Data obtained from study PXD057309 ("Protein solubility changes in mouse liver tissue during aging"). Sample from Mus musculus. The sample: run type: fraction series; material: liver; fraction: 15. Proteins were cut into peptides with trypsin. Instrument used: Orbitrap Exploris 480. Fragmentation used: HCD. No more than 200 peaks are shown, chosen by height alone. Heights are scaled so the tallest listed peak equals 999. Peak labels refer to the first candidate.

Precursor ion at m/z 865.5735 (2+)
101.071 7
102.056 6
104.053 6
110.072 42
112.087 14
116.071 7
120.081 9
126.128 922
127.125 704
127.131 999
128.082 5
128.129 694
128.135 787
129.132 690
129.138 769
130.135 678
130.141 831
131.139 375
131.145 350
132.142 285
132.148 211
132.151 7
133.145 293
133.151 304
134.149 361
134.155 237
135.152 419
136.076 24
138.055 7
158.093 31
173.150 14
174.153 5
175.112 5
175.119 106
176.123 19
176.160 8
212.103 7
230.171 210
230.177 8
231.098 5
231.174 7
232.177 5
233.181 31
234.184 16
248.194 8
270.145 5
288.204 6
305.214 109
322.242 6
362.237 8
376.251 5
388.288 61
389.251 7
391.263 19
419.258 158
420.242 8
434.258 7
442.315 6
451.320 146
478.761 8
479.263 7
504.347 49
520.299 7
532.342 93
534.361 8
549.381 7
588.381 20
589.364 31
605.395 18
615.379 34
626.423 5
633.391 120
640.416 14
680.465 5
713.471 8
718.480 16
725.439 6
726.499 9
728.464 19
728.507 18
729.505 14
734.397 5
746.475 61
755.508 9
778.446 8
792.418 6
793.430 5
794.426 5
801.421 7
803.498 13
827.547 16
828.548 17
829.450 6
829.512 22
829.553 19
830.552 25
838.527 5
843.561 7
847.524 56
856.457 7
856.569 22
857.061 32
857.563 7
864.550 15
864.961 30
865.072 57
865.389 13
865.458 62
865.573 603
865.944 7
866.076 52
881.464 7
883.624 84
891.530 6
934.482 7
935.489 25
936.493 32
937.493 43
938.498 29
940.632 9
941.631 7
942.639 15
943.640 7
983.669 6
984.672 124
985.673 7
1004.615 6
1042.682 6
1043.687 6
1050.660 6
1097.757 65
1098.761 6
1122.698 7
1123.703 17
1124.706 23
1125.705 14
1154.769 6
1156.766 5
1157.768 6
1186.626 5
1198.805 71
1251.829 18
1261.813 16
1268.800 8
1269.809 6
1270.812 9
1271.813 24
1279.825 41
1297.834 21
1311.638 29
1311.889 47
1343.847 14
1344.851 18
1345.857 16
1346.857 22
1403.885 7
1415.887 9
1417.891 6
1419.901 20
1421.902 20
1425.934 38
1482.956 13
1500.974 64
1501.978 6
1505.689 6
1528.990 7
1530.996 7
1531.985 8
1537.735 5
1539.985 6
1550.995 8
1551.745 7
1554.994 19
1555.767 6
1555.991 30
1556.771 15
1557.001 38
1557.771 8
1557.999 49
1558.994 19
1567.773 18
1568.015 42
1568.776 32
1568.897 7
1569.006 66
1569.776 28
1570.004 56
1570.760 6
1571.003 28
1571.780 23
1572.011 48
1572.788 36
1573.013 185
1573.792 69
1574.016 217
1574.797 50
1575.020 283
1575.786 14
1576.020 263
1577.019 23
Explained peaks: 451.320 y1, 883.624 y2, 984.672 y3, 1097.757 y4, 549.381 y4²⁺, 1198.805 y5, 1311.889 y6, 419.258 b1, 532.342 b2, 633.391 b3, 746.475 b4, 847.524 b5, 1279.825 b6, 640.416 b6²⁺, 615.379 b3-H2O, 728.464 b4-H2O, 829.512 b5-H2O, 1261.813 b6-H2O, 391.263 a1, 504.347 a2, 605.395 a3, 718.480 a4, 1251.829 a6, 856.569 prec-H2O²⁺, 857.061 prec-NH3²⁺, 865.573 prec²⁺, 305.214 intact tag, 126.128 tag reporter, 127.125 tag reporter, 127.131 tag reporter, 128.129 tag reporter, 128.135 tag reporter, 129.132 tag reporter, 129.138 tag reporter, 130.135 tag reporter, 130.141 tag reporter, 131.139 tag reporter, 131.145 tag reporter, 132.142 tag reporter, 132.148 tag reporter, 132.151 tag reporter, 133.145 tag reporter, 133.151 tag reporter, 134.149 tag reporter, 134.155 tag reporter, 135.152 tag reporter, 857.563 prec-NH3²⁺+i, 866.076 prec²⁺+i, 985.673 y3+i, 1098.761 y4+i
Shortlist:
#1 (tmtpro)-NLTLTK(tmtpro)K(tmtpro) - confident, 99%
Formula: C60[13C]21H143N13[15N]6O20; Monoisotopic mass: 1729.1283 Da; Matched intensity: 77%; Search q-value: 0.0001; Protein's organism: Mus musculus; Measured neutral mass: 1729.132 Da